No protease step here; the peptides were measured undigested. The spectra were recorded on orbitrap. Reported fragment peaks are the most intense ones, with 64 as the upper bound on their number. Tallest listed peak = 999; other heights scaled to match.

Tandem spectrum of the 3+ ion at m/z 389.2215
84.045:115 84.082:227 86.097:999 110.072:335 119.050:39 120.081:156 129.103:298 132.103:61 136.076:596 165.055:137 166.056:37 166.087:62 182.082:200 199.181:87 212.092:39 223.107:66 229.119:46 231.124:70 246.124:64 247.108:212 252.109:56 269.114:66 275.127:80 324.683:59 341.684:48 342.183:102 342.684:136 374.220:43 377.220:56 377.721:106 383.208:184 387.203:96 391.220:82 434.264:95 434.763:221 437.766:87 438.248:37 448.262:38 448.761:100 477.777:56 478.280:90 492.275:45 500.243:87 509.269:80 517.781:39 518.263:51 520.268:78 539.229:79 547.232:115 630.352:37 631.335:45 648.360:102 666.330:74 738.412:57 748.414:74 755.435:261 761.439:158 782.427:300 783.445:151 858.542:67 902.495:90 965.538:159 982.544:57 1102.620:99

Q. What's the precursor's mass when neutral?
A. 1164.643 Da, where the mass equals 3 times (m/z − 1.00728).

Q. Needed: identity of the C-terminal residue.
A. Leucine or isoleucine, L/I.

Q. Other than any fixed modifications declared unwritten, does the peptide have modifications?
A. The answer is no.

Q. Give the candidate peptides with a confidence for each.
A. QYLIKHHNI, probability 0.99

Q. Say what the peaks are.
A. Q-NH3 immonium 84.045, K-NH3 immonium 84.082, L/I immonium 86.097, H immonium 110.072, y1 132.103, Y immonium 136.076, y2-NH3 229.119, int HN 252.109, int HH 275.127, y5(2+) 324.683, a3 377.220, y3 383.208, b3-H2O 387.203, y7(2+) 437.766, b8-NH3(2+) 509.269, b8(2+) 517.781, y4 520.268, y5-NH3 631.335, y5 648.360, y6 761.439, b6 783.445, b7-H2O 902.495

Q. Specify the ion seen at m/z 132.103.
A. That's y1 at m/z 132.103, in other words the last residue (I), charge 1+.

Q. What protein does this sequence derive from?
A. Zinc finger protein 260 (ZNF260, Q3ZCT1), residues 289 to 297.

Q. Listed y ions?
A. y1, y3, y4, y5, y6 and y7.

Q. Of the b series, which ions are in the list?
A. b6 and b8.